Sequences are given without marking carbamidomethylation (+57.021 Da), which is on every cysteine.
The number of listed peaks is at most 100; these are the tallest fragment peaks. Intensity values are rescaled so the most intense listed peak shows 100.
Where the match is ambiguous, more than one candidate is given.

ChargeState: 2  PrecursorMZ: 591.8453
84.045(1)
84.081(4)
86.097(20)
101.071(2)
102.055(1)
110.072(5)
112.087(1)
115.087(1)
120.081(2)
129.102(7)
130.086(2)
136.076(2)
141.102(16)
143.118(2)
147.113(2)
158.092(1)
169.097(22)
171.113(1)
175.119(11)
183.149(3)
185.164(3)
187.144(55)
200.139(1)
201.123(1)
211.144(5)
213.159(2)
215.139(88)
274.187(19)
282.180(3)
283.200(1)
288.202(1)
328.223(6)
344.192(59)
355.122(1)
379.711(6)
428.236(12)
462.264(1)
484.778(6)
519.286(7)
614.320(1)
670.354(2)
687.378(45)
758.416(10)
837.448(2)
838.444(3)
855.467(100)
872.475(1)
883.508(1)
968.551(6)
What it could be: {"TLLPAPAGSTVR": "very strong"}
Formula: C52H91N15O16
Theoretical neutral mass: 1181.6768 Da
Precursor mass error: -0.7 ppm
Backbone bonds with an ion: 8 of 11
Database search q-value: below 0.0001
Taxon: Frankia alni
Neutral mass: 1181.676 Da
Annotation: {"y(9)": 855.467, "b(2)": 215.139, "y(7)++": 344.192, "a(2)": 187.144, "y(7)": 687.378, "int. PA": 169.097, "imm. L/I": 86.097, "y(2)": 274.187, "int. PA-CO": 141.102, "y(9)++": 428.236, "y(1)": 175.119, "y(8)": 758.416, "y(5)": 519.286, "y(10)": 968.551, "y(10)++": 484.778, "b(3)": 328.223, "y(8)++": 379.711, "int. LP": 211.144, "int. LP-CO": 183.149, "int. LPA": 282.180, "y(9)-NH3": 838.444, "y(7)-NH3": 670.354, "y(9)-H2O": 837.448, "y(1)-NH3": 158.092, "y(4)": 462.264, "int. TV": 201.123, "imm. R-NH3": 112.087}

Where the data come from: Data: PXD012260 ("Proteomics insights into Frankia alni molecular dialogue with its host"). Sample source (organism): Frankia alni ACN14a. The sample: strain: ACN14a. The peptides result from digestion with trypsin. MS/MS acquired on Q Exactive.